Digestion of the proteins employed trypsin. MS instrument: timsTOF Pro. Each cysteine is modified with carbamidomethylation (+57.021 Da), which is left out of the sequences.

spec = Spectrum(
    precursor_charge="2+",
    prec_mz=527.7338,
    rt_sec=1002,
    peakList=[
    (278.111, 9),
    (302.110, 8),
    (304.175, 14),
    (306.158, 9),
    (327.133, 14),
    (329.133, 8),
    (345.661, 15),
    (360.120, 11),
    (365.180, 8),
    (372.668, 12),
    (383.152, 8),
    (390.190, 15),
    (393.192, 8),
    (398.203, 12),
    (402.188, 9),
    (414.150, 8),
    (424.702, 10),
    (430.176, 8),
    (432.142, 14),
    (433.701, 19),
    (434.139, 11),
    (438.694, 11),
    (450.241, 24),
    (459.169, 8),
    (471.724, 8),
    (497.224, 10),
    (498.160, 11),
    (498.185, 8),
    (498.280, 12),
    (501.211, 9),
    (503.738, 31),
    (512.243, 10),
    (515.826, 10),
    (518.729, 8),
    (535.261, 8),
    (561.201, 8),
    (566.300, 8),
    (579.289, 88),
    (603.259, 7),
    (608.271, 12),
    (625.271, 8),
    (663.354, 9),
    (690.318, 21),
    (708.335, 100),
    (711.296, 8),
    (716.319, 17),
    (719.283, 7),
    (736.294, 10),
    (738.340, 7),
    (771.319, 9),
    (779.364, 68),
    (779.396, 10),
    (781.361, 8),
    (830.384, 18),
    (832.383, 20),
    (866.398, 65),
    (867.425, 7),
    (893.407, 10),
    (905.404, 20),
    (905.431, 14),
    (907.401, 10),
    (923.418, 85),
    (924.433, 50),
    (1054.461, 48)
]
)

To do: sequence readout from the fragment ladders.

Converting the precursor at m/z 527.7338 (2+) to neutral mass gives 1053.453 Da.

Beginning at water plus a proton (19.018), read the y ions from the C-terminus:
y? 450.241: +431.223 = an unread stretch
y? 579.289: +129.048 = E
y? 708.335: +129.046 = E
y? 779.364: +71.029 = A
y? 866.398: +87.034 = S
y? 923.418: +57.020 = G
Subtract the last y ion from the whole peptide (MH+): 131.04 = M

These singly charged ions give only part of the sequence: MGSAEE{431.223}.

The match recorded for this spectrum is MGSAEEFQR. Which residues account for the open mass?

FQR accounts for the 431.223 gap (calc. 431.228).
Calculated mass 1053.455 Da; observed 1053.453 Da.

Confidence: 99%
Fragment ions: y5 (708.335), y4 (579.289), y8 (923.418), y6 (779.364), y7 (866.398), prec (1054.461), y3 (450.241), y5-H2O (690.318), y8-H2O (905.404), y7^2 (433.701), y5-H2O^2 (345.661), y6^2 (390.190), y7-H2O^2 (424.702), prec-H2O^2 (518.729), b4-H2O (329.133)